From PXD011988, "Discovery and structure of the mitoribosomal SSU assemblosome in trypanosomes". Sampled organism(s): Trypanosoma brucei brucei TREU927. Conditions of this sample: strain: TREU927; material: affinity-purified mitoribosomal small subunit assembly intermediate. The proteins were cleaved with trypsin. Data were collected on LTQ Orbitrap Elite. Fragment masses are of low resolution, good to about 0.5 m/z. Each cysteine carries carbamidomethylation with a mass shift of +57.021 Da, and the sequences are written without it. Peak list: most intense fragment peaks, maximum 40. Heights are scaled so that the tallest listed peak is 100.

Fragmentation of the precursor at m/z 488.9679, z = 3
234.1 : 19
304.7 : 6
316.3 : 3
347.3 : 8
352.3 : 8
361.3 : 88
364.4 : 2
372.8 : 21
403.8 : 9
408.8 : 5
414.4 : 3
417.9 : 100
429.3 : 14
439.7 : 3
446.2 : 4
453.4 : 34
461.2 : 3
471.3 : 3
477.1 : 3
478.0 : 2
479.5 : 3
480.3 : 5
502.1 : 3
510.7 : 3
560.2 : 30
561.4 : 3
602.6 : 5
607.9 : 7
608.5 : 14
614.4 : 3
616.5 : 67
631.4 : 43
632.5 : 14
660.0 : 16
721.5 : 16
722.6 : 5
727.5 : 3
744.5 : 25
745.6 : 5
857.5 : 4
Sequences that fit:
1) GRPPSLLLANVLSK [0.99]
Chemical formula: C66H117N19O18; Monoisotopic mass: 1463.8824 Da; Precursor error: -0.4 ppm; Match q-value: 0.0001; From protein: Uncharacterized protein (Tb08.5H5.480, Q57UJ2); Neutral mass: 1463.882 Da; Residues the ladder does not order: G1-L6
Assigned peaks: y2+ = 234.1, b6++ = 304.7, y6++ = 316.3, y3+ = 347.3, b7-H2O++ = 352.3, b7++ = 361.3, y7++ = 372.8, b8++ = 417.9, y8++ or y4-NH3+ = 429.3, y4+ = 446.2, b9++ = 453.4, y5+ or b11++ = 560.2, b6+ = 608.5, y6-NH3+ = 614.4, b12++ = 616.5, y6+ = 631.4, y6+ M+1 = 632.5, b13++ = 660.0, b7+ = 721.5, b7+ M+1 = 722.6, y7+ = 744.5, y7+ M+1 = 745.6, y8+ = 857.5